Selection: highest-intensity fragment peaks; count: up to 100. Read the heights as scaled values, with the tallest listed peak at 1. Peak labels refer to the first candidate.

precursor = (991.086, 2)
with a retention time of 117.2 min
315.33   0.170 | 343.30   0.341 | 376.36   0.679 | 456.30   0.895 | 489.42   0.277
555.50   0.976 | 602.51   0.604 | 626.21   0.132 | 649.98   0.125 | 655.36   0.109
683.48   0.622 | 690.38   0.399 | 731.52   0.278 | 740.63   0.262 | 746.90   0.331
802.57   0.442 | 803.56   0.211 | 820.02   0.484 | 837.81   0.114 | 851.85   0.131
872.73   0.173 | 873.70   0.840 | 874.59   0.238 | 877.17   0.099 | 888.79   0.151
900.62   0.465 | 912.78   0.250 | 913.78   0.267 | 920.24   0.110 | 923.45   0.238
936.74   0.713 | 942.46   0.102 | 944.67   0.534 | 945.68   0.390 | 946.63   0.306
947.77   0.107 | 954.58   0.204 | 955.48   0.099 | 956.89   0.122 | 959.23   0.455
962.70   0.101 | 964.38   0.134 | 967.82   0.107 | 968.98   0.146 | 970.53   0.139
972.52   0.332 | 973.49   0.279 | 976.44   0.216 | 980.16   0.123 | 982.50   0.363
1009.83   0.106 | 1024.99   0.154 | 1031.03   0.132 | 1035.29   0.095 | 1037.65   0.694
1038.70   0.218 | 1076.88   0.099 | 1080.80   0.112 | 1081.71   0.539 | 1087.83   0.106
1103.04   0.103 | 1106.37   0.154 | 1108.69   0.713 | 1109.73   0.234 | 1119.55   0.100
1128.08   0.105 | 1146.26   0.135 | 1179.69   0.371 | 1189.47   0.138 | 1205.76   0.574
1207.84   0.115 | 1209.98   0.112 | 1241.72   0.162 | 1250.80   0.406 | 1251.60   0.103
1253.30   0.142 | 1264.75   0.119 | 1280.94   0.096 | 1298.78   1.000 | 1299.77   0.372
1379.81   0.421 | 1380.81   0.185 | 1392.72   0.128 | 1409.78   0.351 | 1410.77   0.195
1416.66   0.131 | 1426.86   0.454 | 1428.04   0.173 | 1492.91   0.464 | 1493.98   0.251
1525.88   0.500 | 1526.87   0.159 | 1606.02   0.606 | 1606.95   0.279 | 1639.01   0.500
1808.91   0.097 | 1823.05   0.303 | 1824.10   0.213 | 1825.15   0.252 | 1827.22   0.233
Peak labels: 376.36 y1 +K(+229.16), 489.42 y2 +I, 602.51 y3 +L, 731.52 y4 +E, 802.57 y5 +A, 873.70 y6 +A, 944.67 y7 +A, 1081.71 y8 +H, 1241.72 y9 +C(+57.02), 1298.78 y10 +G, 649.98 y10^2, 1426.86 y11 +Q, 1525.88 y12 +V, 1639.01 y13 +L, 820.02 y13^2, 343.30 b1 +(+229.16)-I, 456.30 b2 +L, 555.50 b3 +V, 683.48 b4 +Q, 740.63 b5 +G, 900.62 b6 +C(+57.02), 1037.65 b7 +H, 1108.69 b8 +A, 1179.69 b9 +A, 1250.80 b10 +A, 1379.81 b11 +E, 1492.91 b12 +L, 1606.02 b13 +I, 315.33 a1, 982.50 precursor-H2O^2, 803.56 y5+i, 874.59 y6+i, 945.68 y7+i, 1038.70 b7+i, 1109.73 b8+i, 1299.77 y10+i, 1380.81 b11+i, 1428.04 y11+i, 1493.98 b12+i, 1526.87 y12+i, 1606.95 b13+i
Shortlist: {"(+229.16)-ILVQGC(+57.02)HAAAELIK(+229.16)": "near certain"}
Mods: a TMT 6/10/11-plex tag on the N-terminus, carbamidomethylation on C6 and a TMT 6/10/11-plex tag on K14
Formula: C83[13C]8H155N21[15N]2O23S
Explained intensity: 62%
Bond coverage: 13 of 13
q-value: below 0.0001
From protein: Beta-2-syntrophin (SNTB2, Q13425)
Location: 431-444
Protein's organism: Homo sapiens

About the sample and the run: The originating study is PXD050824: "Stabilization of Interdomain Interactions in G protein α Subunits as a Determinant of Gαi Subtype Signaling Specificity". The sample is from Homo sapiens. Enzymatic digestion was performed using trypsin. The peptide ions were fragmented by CID; the mass spectrometer was Orbitrap Fusion. Fragment m/z values are accurate only to about 0.5.